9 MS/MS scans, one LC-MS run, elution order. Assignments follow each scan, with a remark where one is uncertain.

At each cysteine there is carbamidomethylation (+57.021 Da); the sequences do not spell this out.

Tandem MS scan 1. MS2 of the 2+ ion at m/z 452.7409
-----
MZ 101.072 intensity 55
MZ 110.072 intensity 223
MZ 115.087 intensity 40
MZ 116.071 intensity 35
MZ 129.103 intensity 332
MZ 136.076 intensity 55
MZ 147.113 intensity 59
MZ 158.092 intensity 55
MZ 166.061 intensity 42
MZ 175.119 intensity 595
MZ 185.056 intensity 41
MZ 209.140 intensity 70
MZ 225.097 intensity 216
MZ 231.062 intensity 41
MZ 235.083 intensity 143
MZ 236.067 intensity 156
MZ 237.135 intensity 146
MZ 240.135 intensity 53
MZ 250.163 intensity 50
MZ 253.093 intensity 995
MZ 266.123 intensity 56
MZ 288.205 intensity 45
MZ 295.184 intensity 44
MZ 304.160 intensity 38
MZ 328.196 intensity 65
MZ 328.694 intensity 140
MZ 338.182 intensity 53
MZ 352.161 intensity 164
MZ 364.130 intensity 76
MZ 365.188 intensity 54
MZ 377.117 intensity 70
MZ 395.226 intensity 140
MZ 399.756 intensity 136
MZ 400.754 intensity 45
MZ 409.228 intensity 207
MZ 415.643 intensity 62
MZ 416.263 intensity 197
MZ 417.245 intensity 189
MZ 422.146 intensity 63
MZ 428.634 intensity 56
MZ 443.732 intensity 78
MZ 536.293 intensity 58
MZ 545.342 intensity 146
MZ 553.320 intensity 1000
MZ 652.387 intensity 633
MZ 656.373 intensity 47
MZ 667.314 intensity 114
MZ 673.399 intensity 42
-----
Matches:
* DHVHQLR 99%
Matched peaks: 101.07 (imm Q) | 110.07 (imm H) | 158.09 (y1-NH3) | 175.12 (y1) | 209.14 (internal HV-CO) | 225.10 (a2) | 235.08 (b2-H2O) | 237.14 (internal HV) | 253.09 (b2) | 266.12 (internal HQ) | 288.21 (y2) | 352.16 (b3) | 395.23 (y6^2) | 416.26 (y3) | 443.73 (p-H2O^2) | 536.29 (y4-NH3) | 553.32 (y4) | 652.39 (y5)

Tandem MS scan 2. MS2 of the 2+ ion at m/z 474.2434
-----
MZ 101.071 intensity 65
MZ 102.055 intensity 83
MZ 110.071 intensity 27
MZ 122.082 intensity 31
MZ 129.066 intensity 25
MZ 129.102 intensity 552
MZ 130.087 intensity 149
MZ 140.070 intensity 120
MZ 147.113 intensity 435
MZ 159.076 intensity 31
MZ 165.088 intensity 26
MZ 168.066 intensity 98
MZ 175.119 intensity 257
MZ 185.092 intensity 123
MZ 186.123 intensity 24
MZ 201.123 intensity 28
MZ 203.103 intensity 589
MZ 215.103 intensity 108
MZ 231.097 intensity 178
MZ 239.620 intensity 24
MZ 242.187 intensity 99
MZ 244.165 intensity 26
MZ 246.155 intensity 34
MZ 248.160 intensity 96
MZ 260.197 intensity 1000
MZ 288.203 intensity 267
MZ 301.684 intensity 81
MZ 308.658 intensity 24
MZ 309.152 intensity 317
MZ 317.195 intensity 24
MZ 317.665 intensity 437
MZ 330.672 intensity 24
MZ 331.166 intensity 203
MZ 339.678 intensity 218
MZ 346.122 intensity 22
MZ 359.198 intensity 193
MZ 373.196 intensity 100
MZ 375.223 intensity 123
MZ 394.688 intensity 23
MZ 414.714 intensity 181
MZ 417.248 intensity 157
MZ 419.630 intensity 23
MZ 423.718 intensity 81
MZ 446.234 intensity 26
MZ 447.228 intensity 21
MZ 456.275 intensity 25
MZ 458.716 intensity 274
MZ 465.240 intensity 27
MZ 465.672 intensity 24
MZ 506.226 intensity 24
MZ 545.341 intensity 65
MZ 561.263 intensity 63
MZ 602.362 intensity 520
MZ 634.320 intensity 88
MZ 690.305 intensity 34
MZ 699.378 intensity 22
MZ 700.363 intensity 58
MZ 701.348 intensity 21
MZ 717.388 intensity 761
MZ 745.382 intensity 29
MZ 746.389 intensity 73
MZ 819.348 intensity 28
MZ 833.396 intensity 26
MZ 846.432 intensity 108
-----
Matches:
* TEDGKELR 99%
Matched peaks: 102.06 (imm E) | 175.12 (y1) | 203.10 (a2) | 231.10 (b2) | 288.20 (y2) | 301.68 (y5^2) | 346.12 (b3) | 359.20 (y6^2) | 414.71 (y7-H2O^2) | 417.25 (y3) | 423.72 (y7^2) | 465.24 (p-H2O^2) | 545.34 (y4) | 602.36 (y5) | 699.38 (y6-H2O) | 700.36 (y6-NH3) | 717.39 (y6) | 846.43 (y7)

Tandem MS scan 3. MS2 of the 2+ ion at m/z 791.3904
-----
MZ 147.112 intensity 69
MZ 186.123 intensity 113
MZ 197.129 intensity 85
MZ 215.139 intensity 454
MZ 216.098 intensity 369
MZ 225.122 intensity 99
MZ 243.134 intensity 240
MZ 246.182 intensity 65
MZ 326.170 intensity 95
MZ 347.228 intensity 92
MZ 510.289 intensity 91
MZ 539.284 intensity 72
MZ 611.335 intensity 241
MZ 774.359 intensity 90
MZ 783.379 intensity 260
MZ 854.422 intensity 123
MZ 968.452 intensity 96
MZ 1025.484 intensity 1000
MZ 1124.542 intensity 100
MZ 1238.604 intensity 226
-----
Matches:
* ELTNVGNAGDTYTVK 99%
Matched peaks: 147.11 (y1) | 215.14 (a2) | 216.10 (internal TN) | 225.12 (b2-H2O) | 243.13 (b2) | 246.18 (y2) | 326.17 (b3-H2O) | 347.23 (y3) | 510.29 (y4) | 539.28 (b5-H2O) | 611.34 (y5) | 783.38 (y7) | 854.42 (y8) | 968.45 (y9) | 1025.48 (y10) | 1124.54 (y11) | 1238.60 (y12)

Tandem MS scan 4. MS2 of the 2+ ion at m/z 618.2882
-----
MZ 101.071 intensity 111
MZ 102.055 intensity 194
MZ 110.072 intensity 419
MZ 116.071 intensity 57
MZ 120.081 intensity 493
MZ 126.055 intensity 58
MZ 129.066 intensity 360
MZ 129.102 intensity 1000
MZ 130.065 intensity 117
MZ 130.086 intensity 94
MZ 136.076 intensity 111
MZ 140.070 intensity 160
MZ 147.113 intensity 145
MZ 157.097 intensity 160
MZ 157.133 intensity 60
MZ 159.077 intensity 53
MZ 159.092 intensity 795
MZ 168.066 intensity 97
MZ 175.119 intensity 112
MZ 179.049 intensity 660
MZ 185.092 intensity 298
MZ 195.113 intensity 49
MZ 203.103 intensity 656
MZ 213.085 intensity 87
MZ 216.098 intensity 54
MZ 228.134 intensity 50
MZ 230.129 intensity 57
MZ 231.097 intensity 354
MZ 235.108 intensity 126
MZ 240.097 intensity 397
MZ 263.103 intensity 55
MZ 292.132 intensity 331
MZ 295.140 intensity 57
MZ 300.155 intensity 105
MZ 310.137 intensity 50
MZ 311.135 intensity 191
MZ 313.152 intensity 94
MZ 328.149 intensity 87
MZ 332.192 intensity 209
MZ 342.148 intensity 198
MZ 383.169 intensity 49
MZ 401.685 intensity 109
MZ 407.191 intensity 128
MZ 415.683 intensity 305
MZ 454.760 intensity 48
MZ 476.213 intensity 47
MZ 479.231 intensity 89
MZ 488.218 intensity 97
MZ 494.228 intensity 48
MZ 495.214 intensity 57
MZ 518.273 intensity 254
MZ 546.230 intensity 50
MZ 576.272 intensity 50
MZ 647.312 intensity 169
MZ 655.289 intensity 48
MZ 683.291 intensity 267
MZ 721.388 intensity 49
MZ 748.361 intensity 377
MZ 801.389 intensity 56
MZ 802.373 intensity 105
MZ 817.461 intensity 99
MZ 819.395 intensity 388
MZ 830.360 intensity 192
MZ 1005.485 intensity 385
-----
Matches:
* TEWATEWGGAK 99%
Matched peaks: 102.06 (imm E) | 129.10 (y1-H2O) | 130.09 (y1-NH3) | 147.11 (y1) | 159.09 (imm W) | 203.10 (a2) | 213.09 (b2-H2O) | 231.10 (b2) | 332.19 (y4) | 401.69 (y8-NH3^2) | 488.22 (b4) | 518.27 (y5) | 647.31 (y6) | 748.36 (y7) | 801.39 (y8-H2O) | 802.37 (y8-NH3) | 819.40 (y8) | 1005.49 (y9)

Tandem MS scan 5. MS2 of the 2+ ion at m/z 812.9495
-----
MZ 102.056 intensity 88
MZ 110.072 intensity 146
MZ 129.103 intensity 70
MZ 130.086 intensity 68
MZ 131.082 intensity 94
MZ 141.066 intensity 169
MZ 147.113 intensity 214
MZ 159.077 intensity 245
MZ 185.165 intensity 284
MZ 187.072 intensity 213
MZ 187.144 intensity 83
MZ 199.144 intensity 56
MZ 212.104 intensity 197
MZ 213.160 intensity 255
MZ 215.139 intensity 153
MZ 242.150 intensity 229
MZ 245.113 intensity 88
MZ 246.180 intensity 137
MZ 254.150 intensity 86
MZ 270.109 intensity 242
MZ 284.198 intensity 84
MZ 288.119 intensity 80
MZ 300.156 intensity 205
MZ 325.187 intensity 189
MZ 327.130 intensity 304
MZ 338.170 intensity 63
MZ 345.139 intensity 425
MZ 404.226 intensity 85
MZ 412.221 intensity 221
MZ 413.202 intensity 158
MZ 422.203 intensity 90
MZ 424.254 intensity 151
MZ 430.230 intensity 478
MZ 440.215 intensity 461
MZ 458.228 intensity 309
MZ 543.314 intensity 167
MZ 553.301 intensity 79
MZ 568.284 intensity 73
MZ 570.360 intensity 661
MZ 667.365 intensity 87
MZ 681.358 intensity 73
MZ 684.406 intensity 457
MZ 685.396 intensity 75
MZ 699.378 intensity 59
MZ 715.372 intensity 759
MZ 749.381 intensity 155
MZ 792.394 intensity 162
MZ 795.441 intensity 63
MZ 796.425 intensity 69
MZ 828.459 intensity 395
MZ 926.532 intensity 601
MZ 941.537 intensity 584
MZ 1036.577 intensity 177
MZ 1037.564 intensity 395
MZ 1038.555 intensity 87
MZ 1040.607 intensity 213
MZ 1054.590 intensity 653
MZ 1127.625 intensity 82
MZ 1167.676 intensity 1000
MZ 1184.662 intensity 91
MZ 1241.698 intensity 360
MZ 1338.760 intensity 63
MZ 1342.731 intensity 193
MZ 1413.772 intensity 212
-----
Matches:
* GTEGLIQIENPNLVK 99%
Matched peaks: 102.06 (imm E) | 129.10 (y1-H2O) | 130.09 (y1-NH3) | 131.08 (a2) | 141.07 (b2-H2O) | 147.11 (y1) | 159.08 (b2) | 185.17 (internal LV-CO) | 187.07 (internal EG) | 212.10 (internal NP) | 213.16 (internal LV) | 242.15 (internal IQ) | 246.18 (y2) | 270.11 (b3-H2O) | 284.20 (internal GLI) | 288.12 (b3) | 300.16 (internal EGL) | 325.19 (internal PNL) | 327.13 (b4-H2O) | 345.14 (b4) | 424.25 (internal PNLV) | 430.23 (a5) | 440.22 (b5-H2O) | 458.23 (b5) | 553.30 (b6-H2O) | 570.36 (y5) | 681.36 (b7-H2O) | 684.41 (y6) | 699.38 (b7) | 795.44 (y7-H2O) | 796.43 (y7-NH3) | 926.53 (y8) | 1036.58 (y9-H2O) | 1037.56 (y9-NH3) | 1054.59 (y9) | 1167.68 (y10)

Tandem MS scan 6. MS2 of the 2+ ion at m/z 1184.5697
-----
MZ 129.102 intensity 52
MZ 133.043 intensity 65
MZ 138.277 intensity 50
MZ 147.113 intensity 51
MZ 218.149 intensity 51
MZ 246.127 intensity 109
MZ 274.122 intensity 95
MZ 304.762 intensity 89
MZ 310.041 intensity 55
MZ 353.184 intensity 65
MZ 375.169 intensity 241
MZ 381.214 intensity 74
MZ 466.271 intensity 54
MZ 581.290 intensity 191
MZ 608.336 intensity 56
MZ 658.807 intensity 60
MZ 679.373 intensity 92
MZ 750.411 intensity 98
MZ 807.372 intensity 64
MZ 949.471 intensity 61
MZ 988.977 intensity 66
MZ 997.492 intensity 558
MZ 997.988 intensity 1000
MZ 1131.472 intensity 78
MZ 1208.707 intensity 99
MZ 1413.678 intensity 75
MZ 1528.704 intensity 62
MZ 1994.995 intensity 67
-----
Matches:
* CLTPPSALDGECGFIAANLYAK 45%
* CLTPPSALDGECGFLAANLYAK 45%
I/L variants: identical fragment masses.
Matched peaks for the leading candidate: 129.10 (y1-H2O) | 133.04 (a1) | 147.11 (y1) | 218.15 (y2) | 246.13 (a2) | 274.12 (b2) | 353.18 (internal PPSA) | 375.17 (b3) | 381.21 (y3) | 581.29 (internal PPSALD) | 608.34 (y5) | 679.37 (y6) | 750.41 (y7) | 988.98 (y19-NH3^2) | 997.49 (y19^2) | 997.99 (y19^2 isotope) | 1413.68 (y13) | 1528.70 (y14)

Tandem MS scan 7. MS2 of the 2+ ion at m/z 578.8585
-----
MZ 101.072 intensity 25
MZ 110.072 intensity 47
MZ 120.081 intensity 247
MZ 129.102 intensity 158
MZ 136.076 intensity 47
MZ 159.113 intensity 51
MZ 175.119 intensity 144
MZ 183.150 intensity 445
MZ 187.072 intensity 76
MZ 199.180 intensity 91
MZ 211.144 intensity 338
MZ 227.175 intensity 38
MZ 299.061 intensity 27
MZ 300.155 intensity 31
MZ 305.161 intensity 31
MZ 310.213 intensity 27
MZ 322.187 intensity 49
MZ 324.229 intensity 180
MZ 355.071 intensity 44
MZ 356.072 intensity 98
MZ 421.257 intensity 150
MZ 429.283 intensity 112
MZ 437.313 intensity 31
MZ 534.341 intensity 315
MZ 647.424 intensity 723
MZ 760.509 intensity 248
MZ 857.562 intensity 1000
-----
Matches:
* ADIPIIIVFR 99%
Matched peaks: 120.08 (imm F) | 175.12 (y1) | 183.15 (internal IP-CO) | 187.07 (b2) | 199.18 (internal II-CO) | 211.14 (internal IP) | 227.18 (internal II) | 300.16 (b3) | 305.16 (y2-NH3) | 322.19 (y2) | 324.23 (internal IPI) | 421.26 (y3) | 429.28 (y7^2) | 437.31 (internal IPII) | 534.34 (y4) | 647.42 (y5) | 760.51 (y6) | 857.56 (y7)

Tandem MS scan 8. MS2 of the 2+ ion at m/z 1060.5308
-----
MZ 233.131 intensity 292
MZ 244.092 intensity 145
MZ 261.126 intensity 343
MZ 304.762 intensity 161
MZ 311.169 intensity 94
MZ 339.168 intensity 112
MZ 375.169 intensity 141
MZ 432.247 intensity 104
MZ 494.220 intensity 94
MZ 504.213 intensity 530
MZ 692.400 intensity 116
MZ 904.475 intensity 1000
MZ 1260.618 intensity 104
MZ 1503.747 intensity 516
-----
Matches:
* M[Oxidation]LNEIGSVENIPDFIEGVK 90%
Matched peaks: 233.13 (a2) | 244.09 (internal NE) | 261.13 (b2) | 311.17 (b3-CH4SO) | 375.17 (b3) | 432.25 (y4) | 504.21 (b4) | 692.40 (y6) | 904.48 (y8) | 1503.75 (y14)

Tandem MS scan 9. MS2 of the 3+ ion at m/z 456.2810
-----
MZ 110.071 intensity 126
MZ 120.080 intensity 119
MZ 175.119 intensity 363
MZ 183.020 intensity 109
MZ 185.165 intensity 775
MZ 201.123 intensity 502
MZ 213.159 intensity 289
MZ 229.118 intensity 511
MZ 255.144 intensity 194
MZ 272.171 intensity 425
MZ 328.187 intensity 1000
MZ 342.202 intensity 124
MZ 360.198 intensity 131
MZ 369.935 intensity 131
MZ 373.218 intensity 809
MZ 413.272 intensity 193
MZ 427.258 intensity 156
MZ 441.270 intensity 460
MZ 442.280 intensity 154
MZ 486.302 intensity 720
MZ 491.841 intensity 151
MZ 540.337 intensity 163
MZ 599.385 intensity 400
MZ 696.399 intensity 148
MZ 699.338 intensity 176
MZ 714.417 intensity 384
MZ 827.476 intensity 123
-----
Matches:
* VLDLVLDLLTPR 99%
Matched peaks: 175.12 (y1) | 185.17 (a2) | 201.12 (internal LD-CO) | 213.16 (b2) | 229.12 (internal LD) | 255.14 (y2-NH3) | 272.17 (y2) | 328.19 (b3) | 342.20 (internal LDL) | 373.22 (y3) | 413.27 (a4) | 441.27 (b4) | 486.30 (y4) | 540.34 (b5) | 599.39 (y5) | 696.40 (y6-H2O) | 714.42 (y6)

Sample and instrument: The digestion used trypsin. Instrument used: Q Exactive.